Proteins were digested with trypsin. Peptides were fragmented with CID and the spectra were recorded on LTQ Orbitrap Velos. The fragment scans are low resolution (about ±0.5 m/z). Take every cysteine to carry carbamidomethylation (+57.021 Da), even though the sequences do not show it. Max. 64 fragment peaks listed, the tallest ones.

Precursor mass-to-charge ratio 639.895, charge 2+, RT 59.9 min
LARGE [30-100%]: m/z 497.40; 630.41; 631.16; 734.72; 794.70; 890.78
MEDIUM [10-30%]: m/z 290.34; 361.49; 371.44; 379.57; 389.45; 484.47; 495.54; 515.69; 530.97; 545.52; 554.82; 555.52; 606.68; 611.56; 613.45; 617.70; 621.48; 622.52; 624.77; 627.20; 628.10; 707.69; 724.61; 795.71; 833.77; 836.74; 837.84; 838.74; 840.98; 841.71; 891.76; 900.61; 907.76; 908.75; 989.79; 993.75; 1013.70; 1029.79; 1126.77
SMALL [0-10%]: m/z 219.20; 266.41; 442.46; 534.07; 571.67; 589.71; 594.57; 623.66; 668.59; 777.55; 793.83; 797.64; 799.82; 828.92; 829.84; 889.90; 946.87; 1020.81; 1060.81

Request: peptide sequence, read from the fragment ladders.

The 2+ precursor ion, m/z 639.895, has neutral mass 1277.775 Da.

For the y series, read from the C-terminus and start from water plus a proton (19.018):
y2 266.41: +247.39 = possibly C(+57.02) + S
y3 379.57: +113.16 = L/I
y5 606.68: +227.11 = possibly A + R, or K/Q + V, or L/I + N
y6 734.72: +128.04 = K/Q
y7 833.77: +99.05 = V
y8 890.78: +57.01 = G
y9 989.79: +99.01 = V
y10 1060.81: +71.02 = A
Delta mass, final y ion to intact peptide (MH+): 217.97 = possibly A + F, or A + M(+15.99), or M + S

Stepping through the b ions from the N-terminus, beginning from a proton (1.007):
b2 219.20: +218.19 = possibly A + F, or A + M(+15.99), or M + S
b3 290.34: +71.14 = A
b4 389.45: +99.11 = V
b(n) 545.52: +156.07 = possibly R, or G + V
b(n) 900.61: +355.09 = a stretch of undetermined residues
b(n) 1013.70: +113.09 = L/I
b(n) 1126.77: +113.07 = L/I
From the last b ion up to MH+ less water: 134.00 = a stretch of undetermined residues

That gives <gap 218.19>AVGV(K/Q)<gap 227.11>LL<gap 134.00>; these steps do not settle the rest. L = Leu or Ile.

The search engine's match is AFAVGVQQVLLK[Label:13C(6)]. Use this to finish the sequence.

AF weighs 218.106, for the gap of 218.19.
QV weighs 227.127, for the gap of 227.11.
K[Label:13C(6)] weighs 134.115, for the gap of 134.00.
Total: 1277.780 Da calculated, 1277.775 Da from the precursor.

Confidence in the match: secure
Fragment assignments: 890.78 -> y8, 631.16 -> precursor-H2O++, 734.72 -> y6, 1126.77 -> b11, 530.97 -> y10++, 1013.70 -> b10, 290.34 -> b3, 371.44 -> b4-H2O, 900.61 -> b9, 989.79 -> y9, 545.52 -> b6, 495.54 -> y9++, 389.45 -> b4, 833.77 -> y7, 606.68 -> y5, 361.49 -> y3-H2O, 379.57 -> y3, 891.76 -> y8 isotope, 1060.81 -> y10, 266.41 -> y2, 219.20 -> b2